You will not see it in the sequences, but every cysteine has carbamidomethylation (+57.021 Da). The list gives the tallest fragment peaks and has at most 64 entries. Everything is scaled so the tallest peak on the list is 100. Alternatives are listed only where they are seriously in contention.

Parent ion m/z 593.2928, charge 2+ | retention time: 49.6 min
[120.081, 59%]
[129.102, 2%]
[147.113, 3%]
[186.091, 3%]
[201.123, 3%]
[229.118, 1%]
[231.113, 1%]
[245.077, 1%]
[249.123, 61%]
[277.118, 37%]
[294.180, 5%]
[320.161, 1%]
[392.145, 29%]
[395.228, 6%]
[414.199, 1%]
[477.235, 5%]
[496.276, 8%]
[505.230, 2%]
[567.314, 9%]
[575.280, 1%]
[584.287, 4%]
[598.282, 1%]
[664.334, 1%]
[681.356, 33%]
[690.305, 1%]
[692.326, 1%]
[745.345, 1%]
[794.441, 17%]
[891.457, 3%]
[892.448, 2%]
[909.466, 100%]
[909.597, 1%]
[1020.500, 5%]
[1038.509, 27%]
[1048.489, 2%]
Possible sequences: {"FEDINATTFK": "almost certain, 99%"}
Modifications: none; Chemical formula: C54H80N12O18; Error: -0.3 ppm; Bond coverage: 9 of 9; Neutral mass: 1184.571 Da; Stretches of unproven order: none
Assignments:
[120.081, 59%] [immonium F]
[129.102, 2%] [y1-H2O]
[147.113, 3%] [y1]
[186.091, 3%] [unassigned]
[201.123, 3%] [int DI-CO]
[229.118, 1%] [int DI]
[231.113, 1%] [unassigned]
[245.077, 1%] [int ED]
[249.123, 61%] [a2]
[277.118, 37%] [b2]
[294.180, 5%] [y2]
[320.161, 1%] [unassigned]
[392.145, 29%] [b3]
[395.228, 6%] [y3]
[414.199, 1%] [int DINA]
[477.235, 5%] [a4]
[496.276, 8%] [y4]
[505.230, 2%] [b4]
[567.314, 9%] [y5]
[575.280, 1%] [unassigned]
[584.287, 4%] [precursor-H2O(2+)]
[598.282, 1%] [unassigned]
[664.334, 1%] [y6-NH3]
[681.356, 33%] [y6]
[690.305, 1%] [b6]
[692.326, 1%] [unassigned]
[745.345, 1%] [unassigned]
[794.441, 17%] [y7]
[891.457, 3%] [y8-H2O]
[892.448, 2%] [y8-NH3]
[909.466, 100%] [y8]
[909.597, 1%] [unassigned]
[1020.500, 5%] [y9-H2O]
[1038.509, 27%] [y9]
[1048.489, 2%] [unassigned]

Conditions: Sample: Schizosaccharomyces pombe. Sample conditions: strain: h- cwf28-TAP::KanMX4; genotype: Cwf28 C-terminally TAP-tagged; material: tandem affinity purification eluate from cells; treatment: bait: Cwf28-TAP; medium: YE + 5S, 32 °C; extract: tandem affinity purification, tryptic digest. Enzyme used for proteolysis: trypsin. Acquired on LTQ Orbitrap Elite with HCD.